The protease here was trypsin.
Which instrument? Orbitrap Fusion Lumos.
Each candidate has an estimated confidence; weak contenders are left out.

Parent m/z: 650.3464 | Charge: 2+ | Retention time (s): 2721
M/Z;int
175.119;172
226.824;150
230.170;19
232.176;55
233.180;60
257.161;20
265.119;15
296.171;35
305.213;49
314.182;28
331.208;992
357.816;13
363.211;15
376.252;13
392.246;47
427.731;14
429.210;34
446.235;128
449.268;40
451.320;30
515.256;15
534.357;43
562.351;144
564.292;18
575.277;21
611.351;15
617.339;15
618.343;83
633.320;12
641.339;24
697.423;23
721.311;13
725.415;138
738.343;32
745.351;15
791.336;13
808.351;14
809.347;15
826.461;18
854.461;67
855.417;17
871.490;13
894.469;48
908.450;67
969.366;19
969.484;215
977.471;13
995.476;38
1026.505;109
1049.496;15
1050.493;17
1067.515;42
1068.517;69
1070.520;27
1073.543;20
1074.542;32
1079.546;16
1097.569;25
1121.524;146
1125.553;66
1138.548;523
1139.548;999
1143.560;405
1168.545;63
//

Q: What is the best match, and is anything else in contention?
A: (tmtpro)-SGLYEDGVR [firm, 99%]

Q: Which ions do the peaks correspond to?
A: 175.119 y1; 331.208 y3; 446.235 y4; 575.277 y5; 738.343 y6; 908.450 y8; 392.246 b1; 449.268 b2; 562.351 b3; 725.415 b4; 854.461 b5; 969.484 b6; 1026.505 b7; 257.161 y2-NH3; 314.182 y3-NH3; 429.210 y4-NH3; 721.311 y6-NH3; 534.357 a3; 697.423 a4; 826.461 a5; 641.339 prec-H2O++; 305.213 cleaved tag

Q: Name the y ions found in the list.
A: y1, y3, y4, y5, y6 and y8.

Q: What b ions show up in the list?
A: b1, b2, b3, b4, b5, b6 and b7.